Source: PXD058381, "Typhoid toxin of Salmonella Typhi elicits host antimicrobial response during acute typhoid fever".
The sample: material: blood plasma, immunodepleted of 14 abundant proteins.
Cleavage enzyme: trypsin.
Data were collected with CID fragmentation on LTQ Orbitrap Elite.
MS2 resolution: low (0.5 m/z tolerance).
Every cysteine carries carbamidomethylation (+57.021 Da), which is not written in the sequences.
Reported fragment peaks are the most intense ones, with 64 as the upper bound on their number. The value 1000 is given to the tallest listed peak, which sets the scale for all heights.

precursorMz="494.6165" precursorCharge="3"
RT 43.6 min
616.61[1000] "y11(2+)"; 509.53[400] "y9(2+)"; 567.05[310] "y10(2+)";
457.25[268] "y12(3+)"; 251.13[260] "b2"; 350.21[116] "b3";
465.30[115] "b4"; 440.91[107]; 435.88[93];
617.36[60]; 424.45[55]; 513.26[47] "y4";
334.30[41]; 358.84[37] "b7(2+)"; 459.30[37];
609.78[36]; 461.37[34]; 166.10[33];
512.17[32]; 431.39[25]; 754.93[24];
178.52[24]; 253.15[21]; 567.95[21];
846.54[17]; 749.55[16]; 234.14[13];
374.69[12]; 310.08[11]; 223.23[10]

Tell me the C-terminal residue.
Residue: arginine (R).

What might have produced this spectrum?
LHVDGPPPRPQLR
Estimated confidence: confident, 99%